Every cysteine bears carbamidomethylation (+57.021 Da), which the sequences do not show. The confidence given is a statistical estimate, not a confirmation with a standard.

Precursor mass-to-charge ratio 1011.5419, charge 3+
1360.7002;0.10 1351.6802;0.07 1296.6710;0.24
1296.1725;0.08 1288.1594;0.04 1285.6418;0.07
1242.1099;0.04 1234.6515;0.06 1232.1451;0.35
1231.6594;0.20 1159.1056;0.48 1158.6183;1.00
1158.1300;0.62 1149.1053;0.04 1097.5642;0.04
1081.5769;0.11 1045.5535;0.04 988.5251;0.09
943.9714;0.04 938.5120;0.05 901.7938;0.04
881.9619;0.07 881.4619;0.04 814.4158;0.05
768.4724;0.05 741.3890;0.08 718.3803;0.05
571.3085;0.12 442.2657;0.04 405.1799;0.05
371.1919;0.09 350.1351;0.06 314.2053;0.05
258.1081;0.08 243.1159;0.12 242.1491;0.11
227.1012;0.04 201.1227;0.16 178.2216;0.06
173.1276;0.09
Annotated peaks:
814.4158  y7
1081.5769  y10
881.4619  y16++
988.5251  y18++
1158.1300  y21++
1231.6594  y22++
1296.1725  y23++
201.1227  b2
314.2053  b3
442.2657  b4
571.3085  b5
718.3803  b6
1158.6183  b10
1149.1053  y21-H2O++
1351.6802  y24-NH3++
173.1276  a2
227.1012  int PE
242.1491  int IQ
258.1081  int QE
371.1919  int IQE
881.9619  y16++ isotope
1296.6710  y23++ isotope
First choice: SIIQEFPEITILTTEVHPVAPTHFGQK
Est. probability: 90%
Mods: none; Molecular formula: C140H218N34O41; Order not shown by the fragments: S1-I2, P7-I9, L12-H17, P18-A20, P21-K27

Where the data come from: Sample details: run type: standard. Fragmentation | HCD. The peptides are synthetic standards.